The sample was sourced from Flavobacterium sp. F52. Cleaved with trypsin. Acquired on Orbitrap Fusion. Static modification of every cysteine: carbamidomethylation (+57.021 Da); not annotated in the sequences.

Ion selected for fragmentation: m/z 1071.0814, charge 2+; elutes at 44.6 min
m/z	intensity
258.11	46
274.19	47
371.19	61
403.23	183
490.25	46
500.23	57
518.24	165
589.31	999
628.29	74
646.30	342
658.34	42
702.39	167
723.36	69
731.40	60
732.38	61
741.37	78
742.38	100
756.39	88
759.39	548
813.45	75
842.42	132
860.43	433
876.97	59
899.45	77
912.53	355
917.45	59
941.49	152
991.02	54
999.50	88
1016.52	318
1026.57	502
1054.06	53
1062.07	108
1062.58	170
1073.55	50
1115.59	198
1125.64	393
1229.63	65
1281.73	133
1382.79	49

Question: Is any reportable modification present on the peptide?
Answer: None to report.

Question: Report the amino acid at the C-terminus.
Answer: Residue: arginine (R).

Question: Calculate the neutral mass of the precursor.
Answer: That works out to 2140.148 Da: (m/z − 1.00728) × 2.

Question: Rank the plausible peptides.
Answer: TSSLEQLTGVVNPLIWEVR (99%)

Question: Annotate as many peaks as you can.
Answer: 258.11 -> b3-H2O, 274.19 -> y2, 371.19 -> b4-H2O, 403.23 -> y3, 490.25 -> a5, 500.23 -> b5-H2O, 518.24 -> b5, 589.31 -> y4, 628.29 -> b6-H2O, 646.30 -> b6, 702.39 -> y5, 741.37 -> b7-H2O, 759.39 -> b7, 842.42 -> b8-H2O, 860.43 -> b8, 876.97 -> y15²⁺, 899.45 -> b9-H2O, 912.53 -> y7, 917.45 -> b9, 999.50 -> b10-NH3, 1016.52 -> b10, 1026.57 -> y8, 1062.07 -> prec-H2O²⁺, 1062.58 -> prec-NH3²⁺, 1115.59 -> b11, 1125.64 -> y9, 1229.63 -> b12, 1281.73 -> y11, 1382.79 -> y12

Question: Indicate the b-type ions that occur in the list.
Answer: b5, b6, b7, b8, b9, b10, b11 and b12.